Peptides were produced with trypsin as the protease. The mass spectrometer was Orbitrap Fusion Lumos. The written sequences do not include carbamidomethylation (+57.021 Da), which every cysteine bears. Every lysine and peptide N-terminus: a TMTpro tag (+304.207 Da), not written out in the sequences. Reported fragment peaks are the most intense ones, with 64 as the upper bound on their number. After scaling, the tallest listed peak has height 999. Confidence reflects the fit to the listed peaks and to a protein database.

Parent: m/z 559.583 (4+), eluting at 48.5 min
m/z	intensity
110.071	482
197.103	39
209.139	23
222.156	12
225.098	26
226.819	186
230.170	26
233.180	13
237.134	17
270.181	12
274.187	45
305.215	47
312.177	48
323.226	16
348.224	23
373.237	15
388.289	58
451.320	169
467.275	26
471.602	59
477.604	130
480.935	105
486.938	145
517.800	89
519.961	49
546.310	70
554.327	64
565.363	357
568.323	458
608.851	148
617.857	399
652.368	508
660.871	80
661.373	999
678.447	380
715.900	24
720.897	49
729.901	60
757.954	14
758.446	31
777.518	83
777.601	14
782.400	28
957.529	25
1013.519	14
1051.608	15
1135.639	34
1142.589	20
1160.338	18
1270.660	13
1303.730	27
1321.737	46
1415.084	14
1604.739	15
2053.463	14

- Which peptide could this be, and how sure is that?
  1. RANVSTTTVSHVINK (confident)

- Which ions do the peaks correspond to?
  * 451.32 = y1 +K
* 565.36 = y2 +N
* 678.45 = y3 +I
* 777.52 = y4 +V
* 373.24 = b4++
* 467.28 = b6++ +ST
* 517.80 = b7++ +T
* 1135.64 = b8 +T
* 568.32 = b8++
* 617.86 = b9++ +V
* 1321.74 = b10 +S
* 661.37 = b10++
* 729.90 = b11++ +H
* 486.94 = b11+++
* 519.96 = b12+++ +V
* 608.85 = b9-H2O++
* 1303.73 = b10-H2O
* 652.37 = b10-H2O++
* 720.90 = b11-H2O++
* 197.10 = internal-SH-CO
* 209.14 = internal-HV-CO
* 225.10 = internal-SH
* 237.13 = internal-HV
* 110.07 = immonium H
* 305.22 = whole tag

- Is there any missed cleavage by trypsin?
  1, on the C-terminal side of R1.

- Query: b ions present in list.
  b4, b6, b7, b8, b9, b10, b11 and b12.